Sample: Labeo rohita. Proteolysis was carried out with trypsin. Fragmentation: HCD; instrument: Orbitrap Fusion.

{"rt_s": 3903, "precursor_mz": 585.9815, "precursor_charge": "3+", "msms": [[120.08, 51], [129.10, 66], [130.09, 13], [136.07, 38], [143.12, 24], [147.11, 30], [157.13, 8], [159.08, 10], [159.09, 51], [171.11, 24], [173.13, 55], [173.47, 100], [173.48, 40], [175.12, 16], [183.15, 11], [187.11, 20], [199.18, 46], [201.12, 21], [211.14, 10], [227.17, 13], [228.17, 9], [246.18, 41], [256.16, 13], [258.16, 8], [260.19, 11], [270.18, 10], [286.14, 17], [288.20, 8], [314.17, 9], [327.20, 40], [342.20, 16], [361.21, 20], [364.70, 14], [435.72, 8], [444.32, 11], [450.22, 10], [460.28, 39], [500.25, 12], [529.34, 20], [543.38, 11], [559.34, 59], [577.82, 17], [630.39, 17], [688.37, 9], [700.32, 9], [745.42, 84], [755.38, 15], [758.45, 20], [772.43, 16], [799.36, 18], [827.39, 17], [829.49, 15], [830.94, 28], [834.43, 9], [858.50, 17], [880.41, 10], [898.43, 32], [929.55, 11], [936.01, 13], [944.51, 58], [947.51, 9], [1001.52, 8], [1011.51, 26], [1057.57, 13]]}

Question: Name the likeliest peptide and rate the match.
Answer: VKDGPGGSEALWVVDVK - 99%

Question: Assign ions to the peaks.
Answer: 147.11 (y(1) +K) | 246.18 (y(2) +V) | 361.21 (y(3) +D) | 460.28 (y(4) +V) | 559.34 (y(5) +V) | 745.42 (y(6) +W) | 858.50 (y(7) +L) | 929.55 (y(8) +A) | 228.17 (b(2) +VK) | 827.39 (b(9)) | 898.43 (b(10) +A) | 1011.51 (b(11) +L) | 129.10 (y(1)-18) | 130.09 (y(1)-17) | 364.70 (y(6)-17(2+)) | 211.14 (b(2)-17) | 880.41 (b(10)-18) | 314.17 (int. EAL) | 500.25 (int. EALW) | 159.09 (immonium W)

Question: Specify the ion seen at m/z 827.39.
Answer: m/z 827.39 is assigned as b(9), that is, the first 9 residues (VKDGPGGSE), charge 1+.